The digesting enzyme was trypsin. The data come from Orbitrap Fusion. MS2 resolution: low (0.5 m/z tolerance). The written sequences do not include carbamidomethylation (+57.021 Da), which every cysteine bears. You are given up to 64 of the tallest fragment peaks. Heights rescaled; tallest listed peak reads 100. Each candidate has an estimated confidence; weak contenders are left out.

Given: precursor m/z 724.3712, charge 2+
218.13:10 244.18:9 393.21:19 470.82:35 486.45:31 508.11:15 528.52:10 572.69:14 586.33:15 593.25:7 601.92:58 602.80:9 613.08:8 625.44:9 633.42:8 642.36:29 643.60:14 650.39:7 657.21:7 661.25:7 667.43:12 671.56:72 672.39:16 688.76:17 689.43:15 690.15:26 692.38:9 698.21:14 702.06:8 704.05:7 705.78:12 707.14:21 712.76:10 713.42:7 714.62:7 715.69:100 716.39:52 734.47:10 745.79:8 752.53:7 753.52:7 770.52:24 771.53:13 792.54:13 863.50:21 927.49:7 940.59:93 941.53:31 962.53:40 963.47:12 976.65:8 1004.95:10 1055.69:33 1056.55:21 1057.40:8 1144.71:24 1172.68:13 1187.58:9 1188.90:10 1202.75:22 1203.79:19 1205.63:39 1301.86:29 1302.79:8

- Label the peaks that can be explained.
  218.13 → a2
393.21 → b3
470.82 → y8^2+
486.45 → y4
508.11 → b4
528.52 → y9^2+
601.92 → y10^2+
625.44 → y5-NH3
642.36 → y5 or b11-H2O^2+
650.39 → a6
661.25 → b6-NH3
667.43 → y11^2+
715.69 → precursor-H2O^2+
752.53 → y6-H2O
770.52 → y6
771.53 → y6 isotope
940.59 → y8
941.53 → y8 isotope
962.53 → b8
963.47 → b8 isotope
1055.69 → y9
1056.55 → y9 isotope
1144.71 → a10
1172.68 → b10
1202.75 → y10
1203.79 → y10 isotope

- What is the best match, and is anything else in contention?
  NMFDGIQRPLEK (almost certain, 99%)

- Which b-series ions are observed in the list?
  b3, b4, b8 and b10.